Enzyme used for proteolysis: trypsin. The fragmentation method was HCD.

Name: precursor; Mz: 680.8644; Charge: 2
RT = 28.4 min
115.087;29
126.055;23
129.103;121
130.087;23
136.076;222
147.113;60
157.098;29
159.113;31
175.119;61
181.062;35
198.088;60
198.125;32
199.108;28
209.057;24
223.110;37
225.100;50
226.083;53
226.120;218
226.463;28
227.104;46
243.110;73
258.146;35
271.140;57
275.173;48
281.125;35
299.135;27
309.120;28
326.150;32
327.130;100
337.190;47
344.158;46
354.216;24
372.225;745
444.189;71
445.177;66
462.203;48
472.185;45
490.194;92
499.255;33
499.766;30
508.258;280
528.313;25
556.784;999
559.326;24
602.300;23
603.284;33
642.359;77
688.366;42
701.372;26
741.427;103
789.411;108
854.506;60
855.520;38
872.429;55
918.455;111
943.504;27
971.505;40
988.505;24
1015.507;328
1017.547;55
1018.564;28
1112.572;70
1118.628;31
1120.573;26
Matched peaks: 147.113 = y1 | 275.173 = y2 | 372.225 = y3 | 528.313 = y5 | 642.359 = y6 | 741.427 = y7 | 854.506 = y8 | 1118.628 = y10 | 243.110 = b2 | 344.158 = b3 | 129.103 = y1-H2O | 130.087 = y1-NH3 | 258.146 = y2-NH3 | 354.216 = y3-H2O | 225.100 = b2-H2O | 226.083 = b2-NH3 | 326.150 = b3-H2O | 327.130 = b3-NH3 | 490.194 = b4-NH3 | 602.300 = b5-H2O | 603.284 = b5-NH3 | 872.429 = b8-H2O | 971.505 = b9-H2O | 271.140 = internal VNG | 136.076 = imm. Y
Putative IDs:
1. QNTYLVNGVPQK (high)
Mods: none | Calculated mass: 1359.7147 Da | Precursor mass error: -0.3 ppm | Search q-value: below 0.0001 | Precursor neutral mass: 1359.714 Da | Order not shown by the fragments: Q1-N2, G8-V9
Probable co-eluting peptide: YSPPETEEIAAR/2 at m/z 681.83, with 175.119 = y1 | 688.366 = y6 | 789.411 = y7 | 918.455 = y8 | 1015.507 = y9